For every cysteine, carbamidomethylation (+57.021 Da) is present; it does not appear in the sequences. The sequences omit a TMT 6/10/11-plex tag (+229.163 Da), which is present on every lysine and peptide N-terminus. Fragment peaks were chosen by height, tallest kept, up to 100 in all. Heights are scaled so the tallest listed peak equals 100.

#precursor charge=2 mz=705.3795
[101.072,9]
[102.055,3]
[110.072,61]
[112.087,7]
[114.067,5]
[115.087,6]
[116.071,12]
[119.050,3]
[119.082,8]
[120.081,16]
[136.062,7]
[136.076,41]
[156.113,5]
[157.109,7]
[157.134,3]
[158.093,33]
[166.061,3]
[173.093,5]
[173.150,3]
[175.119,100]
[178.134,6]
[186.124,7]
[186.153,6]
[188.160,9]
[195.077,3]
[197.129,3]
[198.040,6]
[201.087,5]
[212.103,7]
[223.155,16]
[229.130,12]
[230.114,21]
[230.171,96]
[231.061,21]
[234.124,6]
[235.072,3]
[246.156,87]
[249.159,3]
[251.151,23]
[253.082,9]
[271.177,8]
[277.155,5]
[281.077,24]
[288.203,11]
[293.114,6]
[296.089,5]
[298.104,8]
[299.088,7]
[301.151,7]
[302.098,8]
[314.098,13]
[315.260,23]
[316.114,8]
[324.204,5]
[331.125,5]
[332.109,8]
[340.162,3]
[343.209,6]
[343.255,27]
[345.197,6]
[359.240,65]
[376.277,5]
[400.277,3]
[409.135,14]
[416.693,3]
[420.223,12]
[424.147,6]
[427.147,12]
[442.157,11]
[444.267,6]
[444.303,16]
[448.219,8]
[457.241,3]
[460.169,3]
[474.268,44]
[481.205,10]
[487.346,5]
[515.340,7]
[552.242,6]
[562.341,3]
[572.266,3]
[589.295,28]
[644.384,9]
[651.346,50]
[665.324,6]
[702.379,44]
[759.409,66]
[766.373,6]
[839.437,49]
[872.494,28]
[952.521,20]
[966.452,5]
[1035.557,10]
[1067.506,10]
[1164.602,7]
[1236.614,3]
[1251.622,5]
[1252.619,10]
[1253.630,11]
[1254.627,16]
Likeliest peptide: LTAEDLYEAR, 0.99
Cleavages seen: 9 of 9
Protein: Plectin (Plec, Q9QXS1)
Position in protein: 3791-3800
Identified fragments: 102.055 [immonium E]; 112.087 [immonium R-NH3]; 136.076 [immonium Y]; 157.109 [y(1)-H2O]; 158.093 [y(1)-NH3]; 175.119 [y(1)]; 229.130 [y(2)-NH3]; 230.171 [intact tag]; 246.156 [y(2)]; 298.104 [AED-H2O internal]; 315.260 [a(1)]; 316.114 [AED internal]; 343.255 [b(1)]; 444.303 [b(2)]; 487.346 [a(3)]; 515.340 [b(3)]; 644.384 [b(4)]; 651.346 [y(5)]; 759.409 [b(5)]; 766.373 [y(6)]; 872.494 [b(6)]; 966.452 [y(8)]; 1035.557 [b(7)]; 1067.506 [y(9)]; 1164.602 [b(8)]

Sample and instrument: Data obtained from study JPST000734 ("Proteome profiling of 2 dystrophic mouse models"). Taxonomy: Mus musculus. Recorded for this sample: strain: C57BL/6 background; material: tibialis anterior muscle; health: mixed: healthy and Duchenne muscular dystrophy models; time: 80 weeks of age; multiplexed genotypes: wild type, mdx, mdx52 (3 mice each); fraction: IEF fraction 01. Proteolysis was carried out with trypsin. Instrument: Q Exactive, HCD.